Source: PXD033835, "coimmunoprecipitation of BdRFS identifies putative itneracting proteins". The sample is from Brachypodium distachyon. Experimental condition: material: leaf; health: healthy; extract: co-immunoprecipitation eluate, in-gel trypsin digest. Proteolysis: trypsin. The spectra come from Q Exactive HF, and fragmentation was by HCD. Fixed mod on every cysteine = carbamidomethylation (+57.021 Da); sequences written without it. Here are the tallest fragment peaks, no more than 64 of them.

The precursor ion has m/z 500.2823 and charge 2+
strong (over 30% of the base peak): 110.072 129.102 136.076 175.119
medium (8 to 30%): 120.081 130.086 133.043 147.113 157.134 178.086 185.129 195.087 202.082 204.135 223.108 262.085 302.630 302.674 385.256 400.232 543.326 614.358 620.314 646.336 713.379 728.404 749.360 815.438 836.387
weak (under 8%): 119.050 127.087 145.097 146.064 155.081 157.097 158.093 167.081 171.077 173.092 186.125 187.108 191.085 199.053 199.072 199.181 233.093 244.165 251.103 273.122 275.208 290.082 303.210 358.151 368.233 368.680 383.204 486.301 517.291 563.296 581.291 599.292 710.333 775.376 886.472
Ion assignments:
| m/z | ion |
|---|---|
| 175.119 | y1 +R |
| 385.256 | y3 +PL |
| 486.301 | y4 +T |
| 543.326 | y5 +G |
| 614.358 | y6 +A |
| 728.404 | y7 +N |
| 815.438 | y8 +S |
| 886.472 | y9 +A |
| 185.129 | b2 +LA |
| 158.093 | y1-NH3 |
| 368.233 | y3-NH3 |
| 157.134 | a2 |
| 244.165 | a3 |
| 273.122 | internal ASN |
Candidates, best first:
1. LASNAGTPLR - near certain, 99%
Formula: C42H74N14O14; Monoisotopic mass: 998.5509 Da; Matched intensity: 27%; Bonds covered: 8 of 9; Protein match: glucan endo-1,3-beta-D-glucosidase (LOC100843404, I1GPU7); Location: 300-309; Neutral mass: 998.550 Da